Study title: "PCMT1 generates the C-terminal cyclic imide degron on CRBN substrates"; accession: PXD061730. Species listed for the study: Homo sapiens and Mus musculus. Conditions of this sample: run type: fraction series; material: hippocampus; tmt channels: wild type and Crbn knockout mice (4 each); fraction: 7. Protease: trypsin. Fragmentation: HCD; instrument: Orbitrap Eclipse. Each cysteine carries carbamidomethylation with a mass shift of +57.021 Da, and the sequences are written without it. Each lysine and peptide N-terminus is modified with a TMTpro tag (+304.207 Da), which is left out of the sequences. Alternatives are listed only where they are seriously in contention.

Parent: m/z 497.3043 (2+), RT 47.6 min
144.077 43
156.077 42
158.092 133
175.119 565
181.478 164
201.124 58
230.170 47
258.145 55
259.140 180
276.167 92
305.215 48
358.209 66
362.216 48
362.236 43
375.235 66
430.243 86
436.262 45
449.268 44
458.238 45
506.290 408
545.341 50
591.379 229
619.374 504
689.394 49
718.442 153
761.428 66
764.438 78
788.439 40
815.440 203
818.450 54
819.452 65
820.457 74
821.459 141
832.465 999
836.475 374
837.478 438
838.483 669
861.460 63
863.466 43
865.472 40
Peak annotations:
y1 +R	175.119
y2 +T	276.167
y3 +V	375.235
y5 +GI	545.341
b1 +G	362.236
b2 +S	449.268
b3 +G	506.290
b4 +I	619.374
b5 +V	718.442
y1-NH3	158.092
y2-NH3	259.140
y3-NH3	358.209
a4	591.379
int SGI	258.145
cleaved tag	305.215
Leading candidate: GSGIVTR
Estimated confidence: high, 95%
Precursor error: +0.1 ppm; Bonds covered: 6 of 6; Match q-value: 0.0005